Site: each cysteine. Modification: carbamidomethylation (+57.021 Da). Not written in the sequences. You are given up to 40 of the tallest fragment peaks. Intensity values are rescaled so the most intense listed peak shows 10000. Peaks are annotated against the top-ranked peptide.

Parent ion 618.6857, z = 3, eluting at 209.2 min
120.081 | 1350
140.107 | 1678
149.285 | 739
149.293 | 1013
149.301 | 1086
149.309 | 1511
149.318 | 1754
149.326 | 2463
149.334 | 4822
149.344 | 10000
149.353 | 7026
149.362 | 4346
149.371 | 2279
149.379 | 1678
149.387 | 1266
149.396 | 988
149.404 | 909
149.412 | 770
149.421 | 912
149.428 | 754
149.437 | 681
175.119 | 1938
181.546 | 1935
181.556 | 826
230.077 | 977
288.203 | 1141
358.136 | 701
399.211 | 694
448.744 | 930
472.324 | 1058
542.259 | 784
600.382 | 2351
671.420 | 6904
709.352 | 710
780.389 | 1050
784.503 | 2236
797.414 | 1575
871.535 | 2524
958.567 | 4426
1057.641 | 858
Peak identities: 175.119 -> y1, 230.077 -> b2, 288.203 -> y2, 358.136 -> b4, 472.324 -> y3, 542.259 -> b6, 600.382 -> y4, 671.420 -> y5, 709.352 -> b8-NH3, 780.389 -> b9-NH3, 784.503 -> y6, 797.414 -> b9, 871.535 -> y7, 958.567 -> y8, 1057.641 -> y9
Proposed peptide: NDGAAILAAVSSIAQK(prop)IR (90%)
Mass error: -1.0 ppm; Matched intensity: 36%; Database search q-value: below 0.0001; Taxon: Homo sapiens; Order not shown by the fragments: N1-D2, G3-A4, A5-I6, L7-A9

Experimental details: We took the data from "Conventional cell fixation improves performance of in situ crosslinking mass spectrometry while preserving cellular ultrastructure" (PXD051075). The study covers Escherichia coli and Homo sapiens. Experimental condition: strain: A549; material: cells; treatment: 4% formaldehyde fixation; dose: 1 mM labeling reagent; time: 30 min labeling; medium: Ham's F-12K with 10% FBS. Protease used: trypsin. Fragment spectra were generated by HCD and measured on Orbitrap Eclipse.